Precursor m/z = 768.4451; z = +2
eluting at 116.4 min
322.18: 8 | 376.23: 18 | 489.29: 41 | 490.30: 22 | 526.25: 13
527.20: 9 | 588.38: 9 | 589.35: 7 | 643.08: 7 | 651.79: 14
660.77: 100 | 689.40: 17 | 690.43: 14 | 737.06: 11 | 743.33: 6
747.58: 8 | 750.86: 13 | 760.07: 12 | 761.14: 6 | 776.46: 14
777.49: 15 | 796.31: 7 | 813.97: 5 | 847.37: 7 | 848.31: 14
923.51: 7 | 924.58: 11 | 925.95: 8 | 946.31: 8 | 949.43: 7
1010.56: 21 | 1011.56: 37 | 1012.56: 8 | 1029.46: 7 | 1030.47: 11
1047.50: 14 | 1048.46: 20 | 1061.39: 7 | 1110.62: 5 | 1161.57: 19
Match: SEPLVSFSTVLK(tmt) (prob. 99%)
Mods: a TMT 6/10/11-plex tag on K12
Mass error: -3.5 ppm
Matched intensity: 47%
Bond coverage: 8 of 11
Protein match: Norrin (NDP, Q00604)
Position in protein: 75-86
Ions assigned:
376.23	y1 +K(tmt)
489.29	y2 +L
588.38	y3 +V
689.40	y4 +T
776.46	y5 +S
923.51	y6 +F
1010.56	y7 +S
660.77	y10++ +PLV
526.25	b5
847.37	b8 +SFS
1047.50	b10 +TV
743.33	b7-NH3
1029.46	b10-H2O

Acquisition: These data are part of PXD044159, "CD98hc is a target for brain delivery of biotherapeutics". Source organism: Homo sapiens. The protein sample was treated with trypsin for digestion. Instrument: Orbitrap Fusion (fragmentation by CID). Fragment tolerance: 0.5 m/z.